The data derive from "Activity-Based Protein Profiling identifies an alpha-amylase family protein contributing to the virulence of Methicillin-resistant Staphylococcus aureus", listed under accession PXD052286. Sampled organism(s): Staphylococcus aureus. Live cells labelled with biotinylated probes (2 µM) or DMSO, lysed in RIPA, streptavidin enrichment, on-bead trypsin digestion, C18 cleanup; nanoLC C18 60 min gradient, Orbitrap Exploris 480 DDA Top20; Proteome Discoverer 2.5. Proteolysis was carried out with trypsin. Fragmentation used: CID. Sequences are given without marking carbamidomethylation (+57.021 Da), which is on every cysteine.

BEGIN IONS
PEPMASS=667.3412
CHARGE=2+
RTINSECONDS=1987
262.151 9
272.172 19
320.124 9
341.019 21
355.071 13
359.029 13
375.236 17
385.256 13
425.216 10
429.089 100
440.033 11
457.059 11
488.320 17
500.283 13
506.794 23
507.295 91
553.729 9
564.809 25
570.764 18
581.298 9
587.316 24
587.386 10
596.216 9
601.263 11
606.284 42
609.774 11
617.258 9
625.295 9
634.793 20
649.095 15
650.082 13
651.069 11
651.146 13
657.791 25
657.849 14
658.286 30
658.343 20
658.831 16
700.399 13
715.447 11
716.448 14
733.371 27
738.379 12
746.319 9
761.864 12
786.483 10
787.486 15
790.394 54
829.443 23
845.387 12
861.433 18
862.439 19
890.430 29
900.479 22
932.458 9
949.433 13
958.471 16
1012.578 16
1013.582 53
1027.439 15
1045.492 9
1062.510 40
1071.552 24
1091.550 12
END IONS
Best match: TANFAELSDIPR
How sure: confident, 99%
Alternative assignments: none found
Mods: none
Molecular formula: C58H92N16O20
Calculated monoisotopic mass: 1332.6674 Da
Backbone bonds with an ion: 8 of 11
Precursor neutral mass: 1332.668 Da
Residues whose order the peaks leave open: T1-A2, N3-F4, P11-R12
What each peak is: y2 272.17, y3 385.26, y4 500.28, y5 587.32, y6 700.40, y7 829.44, y8 900.48, y10++ 581.30, b9 949.43, b10 1062.51, b6-NH3 617.26, b10-NH3 1045.49, p-NH3++ 658.83